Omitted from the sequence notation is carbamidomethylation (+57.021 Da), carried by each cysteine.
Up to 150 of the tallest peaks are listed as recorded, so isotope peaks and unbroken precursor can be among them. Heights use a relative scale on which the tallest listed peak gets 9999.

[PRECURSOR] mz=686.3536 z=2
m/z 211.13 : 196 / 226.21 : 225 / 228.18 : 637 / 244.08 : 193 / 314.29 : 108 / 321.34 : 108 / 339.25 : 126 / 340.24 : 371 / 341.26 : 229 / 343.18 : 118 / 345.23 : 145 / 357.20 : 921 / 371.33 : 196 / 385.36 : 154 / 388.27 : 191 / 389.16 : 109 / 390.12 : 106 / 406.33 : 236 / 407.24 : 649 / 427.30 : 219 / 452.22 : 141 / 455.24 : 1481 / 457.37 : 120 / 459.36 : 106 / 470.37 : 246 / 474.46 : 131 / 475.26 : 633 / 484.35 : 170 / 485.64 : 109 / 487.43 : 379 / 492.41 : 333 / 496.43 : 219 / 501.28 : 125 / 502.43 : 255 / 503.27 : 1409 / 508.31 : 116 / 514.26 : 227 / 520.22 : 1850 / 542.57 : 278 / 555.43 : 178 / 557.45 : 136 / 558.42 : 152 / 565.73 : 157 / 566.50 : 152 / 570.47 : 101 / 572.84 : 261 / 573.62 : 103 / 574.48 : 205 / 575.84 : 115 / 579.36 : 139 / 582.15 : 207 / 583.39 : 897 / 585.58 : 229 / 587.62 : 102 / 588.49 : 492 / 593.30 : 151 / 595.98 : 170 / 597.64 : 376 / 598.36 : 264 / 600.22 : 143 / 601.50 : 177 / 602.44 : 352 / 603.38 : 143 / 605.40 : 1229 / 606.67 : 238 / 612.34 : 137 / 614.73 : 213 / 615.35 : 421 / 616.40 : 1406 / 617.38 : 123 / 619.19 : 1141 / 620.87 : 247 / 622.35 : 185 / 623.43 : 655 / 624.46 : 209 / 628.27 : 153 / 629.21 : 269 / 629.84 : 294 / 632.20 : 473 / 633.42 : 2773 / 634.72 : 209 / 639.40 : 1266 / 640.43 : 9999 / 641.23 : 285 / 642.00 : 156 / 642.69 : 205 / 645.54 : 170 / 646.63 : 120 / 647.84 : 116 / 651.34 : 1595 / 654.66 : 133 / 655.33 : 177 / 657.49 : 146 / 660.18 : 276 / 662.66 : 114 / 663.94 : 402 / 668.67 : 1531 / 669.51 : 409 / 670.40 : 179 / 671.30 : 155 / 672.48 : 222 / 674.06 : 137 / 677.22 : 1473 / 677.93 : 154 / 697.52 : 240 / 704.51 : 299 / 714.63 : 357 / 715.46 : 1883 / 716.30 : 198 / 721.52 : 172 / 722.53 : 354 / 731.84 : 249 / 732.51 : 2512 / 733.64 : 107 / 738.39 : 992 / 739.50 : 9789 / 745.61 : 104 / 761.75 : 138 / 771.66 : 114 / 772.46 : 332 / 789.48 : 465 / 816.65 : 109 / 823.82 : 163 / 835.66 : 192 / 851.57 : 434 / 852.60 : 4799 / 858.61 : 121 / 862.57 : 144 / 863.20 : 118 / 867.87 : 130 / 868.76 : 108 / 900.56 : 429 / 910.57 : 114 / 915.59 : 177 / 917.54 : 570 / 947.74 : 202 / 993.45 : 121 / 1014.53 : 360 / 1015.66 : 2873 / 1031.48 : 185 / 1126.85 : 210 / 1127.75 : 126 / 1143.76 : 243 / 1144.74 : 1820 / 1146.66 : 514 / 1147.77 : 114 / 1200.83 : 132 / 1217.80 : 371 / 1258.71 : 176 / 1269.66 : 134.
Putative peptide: LNEYIVGQNDAK(+8)
Chance of being right: 99%
Elemental formula: C53[13C]6H94N14[15N]2O21; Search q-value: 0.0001; Taxon: Staphylococcus aureus
Ion assignments: y2 226.21, y3 341.26, y4 455.24, y5 583.39, y6 640.43, y7 739.50, y8 852.60, y9 1015.66, y10 1144.74, y10^2 572.84, b2 228.18, b3 357.20, b4 520.22, b5 633.42, b6 732.51, b7 789.48, b8 917.54, b10 1146.66, b11 1217.80, y6-17 623.43, y7-17 722.53, b3-17 340.24, b4-18 502.43, b4-17 503.27, b5-18 615.35, b5-17 616.40, b6-17 715.46, b7-17 772.46, b8-17 900.56, b9-17 1014.53, a4 492.41, a5 605.40, a6 704.51, prec-18^2 677.22, b5-17 13C 617.38, y6-17 13C 624.46, b6-17 13C 716.30, b6 13C 733.64, b10 13C 1147.77

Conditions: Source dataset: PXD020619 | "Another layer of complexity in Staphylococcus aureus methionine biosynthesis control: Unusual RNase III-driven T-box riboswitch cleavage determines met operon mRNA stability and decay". This one is from Staphylococcus aureus subsp. aureus str. Newman. Proteolysis was carried out with trypsin. The spectra were recorded with CID fragmentation. The fragment scans are low resolution (about ±0.5 m/z).